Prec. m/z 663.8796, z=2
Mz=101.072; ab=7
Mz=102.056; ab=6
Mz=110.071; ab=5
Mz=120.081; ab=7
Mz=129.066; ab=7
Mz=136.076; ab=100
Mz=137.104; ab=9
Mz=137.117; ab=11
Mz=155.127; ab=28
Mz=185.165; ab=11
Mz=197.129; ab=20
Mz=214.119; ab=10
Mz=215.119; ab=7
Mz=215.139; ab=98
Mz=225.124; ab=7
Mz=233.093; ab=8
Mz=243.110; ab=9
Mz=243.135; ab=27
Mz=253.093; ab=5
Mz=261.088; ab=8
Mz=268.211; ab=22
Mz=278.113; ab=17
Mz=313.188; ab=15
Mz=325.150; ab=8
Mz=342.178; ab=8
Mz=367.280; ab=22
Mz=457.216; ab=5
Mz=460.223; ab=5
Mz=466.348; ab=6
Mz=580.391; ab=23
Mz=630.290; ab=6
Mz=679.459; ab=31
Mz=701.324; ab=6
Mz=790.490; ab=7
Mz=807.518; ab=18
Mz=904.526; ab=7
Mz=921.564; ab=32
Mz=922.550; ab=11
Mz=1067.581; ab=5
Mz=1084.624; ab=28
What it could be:
1) EIYNQVNVVLK[Label:13C(6)15N(2)]	firm
PTMs: a heavy SILAC label on K11; Calculated mass: 1325.7435 Da; Error: +0.9 ppm; Backbone bonds with an ion: 9 of 10; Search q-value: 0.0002; Protein match: CYFIP-related Rac1 interactor B (CYRIB, Q9NUQ9); Protein positions: 34-44; Organism: Homo sapiens; Observed mass: 1325.745 Da
Interpreted peaks:
y1 155.127
y2 268.211
y3 367.280
y4 466.348
y5 580.391
y6 679.459
y7 807.518
y8 921.564
y9 1084.624
b2 243.135
y1-H2O 137.117
y7-NH3 790.490
y8-NH3 904.526
b2-H2O 225.124
b5-H2O 630.290
a1 102.056
a2 215.139
int. VN 214.119
int. NQ 243.110
int. YN 278.113
int. VNV 313.188
int. NQV 342.178
Q immonium 101.072
Y immonium 136.076

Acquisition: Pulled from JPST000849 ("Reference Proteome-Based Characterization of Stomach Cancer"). Species sampled: Homo sapiens. The sample: strain: SNU-1; material: cells; health: stomach cancer; fraction: fraction 7. The digest was prepared with trypsin. For these measurements the instrument was Q Exactive and fragmentation was done by HCD.